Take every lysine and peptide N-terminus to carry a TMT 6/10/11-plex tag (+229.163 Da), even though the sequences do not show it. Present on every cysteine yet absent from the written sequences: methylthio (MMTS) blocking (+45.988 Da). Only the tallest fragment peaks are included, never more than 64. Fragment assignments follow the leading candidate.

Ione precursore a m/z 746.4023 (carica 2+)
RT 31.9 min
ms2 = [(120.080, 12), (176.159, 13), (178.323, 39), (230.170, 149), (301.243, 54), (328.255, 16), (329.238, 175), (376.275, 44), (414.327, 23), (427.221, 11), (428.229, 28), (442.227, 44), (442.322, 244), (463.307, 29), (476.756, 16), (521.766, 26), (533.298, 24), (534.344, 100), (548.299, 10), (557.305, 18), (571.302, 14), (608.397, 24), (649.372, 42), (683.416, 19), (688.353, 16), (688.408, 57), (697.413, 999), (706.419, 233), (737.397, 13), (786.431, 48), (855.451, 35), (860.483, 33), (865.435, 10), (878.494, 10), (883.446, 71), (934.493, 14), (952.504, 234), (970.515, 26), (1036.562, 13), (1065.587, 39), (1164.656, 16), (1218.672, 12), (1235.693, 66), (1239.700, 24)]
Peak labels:
ion	m/z
cleaved tag	230.170
a1	301.243
b1	329.238
y1	376.275
a2	414.327
y6-H3PO4 2+	428.229
b2	442.322
y2	463.307
y7-H3PO4 2+	476.756
y8-H3PO4 2+	533.298
y3	534.344
b4-H3PO4	608.397
y4	649.372
parent-H3PO4 2+	697.413
parent-H2O 2+	737.397
y5	786.431
y6-H3PO4	855.451
b6-H3PO4	860.483
y7-H3PO4	952.504
y8-H3PO4	1065.587
Top hit: VLPS(+79.97)HDASK
Match probability: 0.99
Not ruled out: none in contention
Molecular formula: C57[13C]8H109N14[15N]2O21P | Monoisotopic mass: 1490.7900 Da | Bonds covered: 7 of 8 | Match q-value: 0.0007 | From protein: Filamin-C (Flnc, Q8VHX6) | Protein's organism: Mus musculus

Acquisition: Source species: Mus musculus. Proteolytic enzyme: trypsin. Spectra were acquired on Orbitrap Fusion Lumos.